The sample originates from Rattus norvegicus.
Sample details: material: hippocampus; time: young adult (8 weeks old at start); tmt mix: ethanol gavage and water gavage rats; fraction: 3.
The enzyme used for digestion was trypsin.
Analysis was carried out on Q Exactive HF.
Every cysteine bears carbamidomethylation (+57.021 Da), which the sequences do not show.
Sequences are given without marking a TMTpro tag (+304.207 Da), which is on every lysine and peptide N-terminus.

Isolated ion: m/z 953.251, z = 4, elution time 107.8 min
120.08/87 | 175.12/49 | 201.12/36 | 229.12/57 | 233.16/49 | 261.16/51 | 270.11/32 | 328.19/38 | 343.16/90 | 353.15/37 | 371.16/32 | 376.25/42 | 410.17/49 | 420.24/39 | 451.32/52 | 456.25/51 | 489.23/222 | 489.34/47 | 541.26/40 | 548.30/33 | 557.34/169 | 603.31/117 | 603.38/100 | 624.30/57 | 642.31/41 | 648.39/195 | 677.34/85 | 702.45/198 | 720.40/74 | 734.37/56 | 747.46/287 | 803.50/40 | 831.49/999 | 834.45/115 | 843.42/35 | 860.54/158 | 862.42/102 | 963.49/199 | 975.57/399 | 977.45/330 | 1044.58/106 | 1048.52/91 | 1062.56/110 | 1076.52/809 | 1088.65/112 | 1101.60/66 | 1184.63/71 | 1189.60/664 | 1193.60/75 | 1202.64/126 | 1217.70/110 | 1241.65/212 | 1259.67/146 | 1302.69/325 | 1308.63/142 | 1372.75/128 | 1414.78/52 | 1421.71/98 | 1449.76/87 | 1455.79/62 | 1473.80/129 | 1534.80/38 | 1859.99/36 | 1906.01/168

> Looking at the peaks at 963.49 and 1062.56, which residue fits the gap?
The observed gap, 99.07, agrees with the residue mass of valine (V), 99.07.

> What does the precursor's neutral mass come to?
Take the m/z, subtract 1.00728, multiply what remains by 4, and you get 3808.975 Da.

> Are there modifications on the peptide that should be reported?
Negative.

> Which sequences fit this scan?
TLEVLDLEGTGLTNQSAQTLLDMVENYPTALR
How sure: confident

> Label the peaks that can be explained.
175.12 y_1 +R | 557.34 y_5 | 720.40 y_6 +Y | 834.45 y_7 +N | 963.49 y_8 +E | 1062.56 y_9 +V | 1193.60 y_10 +M | 1308.63 y_11 +D | 1421.71 y_12 +L | 1534.80 y_13 +L | 1189.60 y_21^2 | 648.39 b_3 +TLE | 747.46 b_4 +V | 860.54 b_5 +L | 975.57 b_6 +D | 1088.65 b_7 +L | 1217.70 b_8 +E | 1414.78 b_11-H2O | 328.19 internal VLD | 343.16 internal VEN

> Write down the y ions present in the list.
y1, y5, y6, y7, y8, y9, y10, y11, y12, y13 and y21.

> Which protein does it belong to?
Leucine-rich repeat-containing protein 73 (Lrrc73, Q587K4), residues 202 to 233.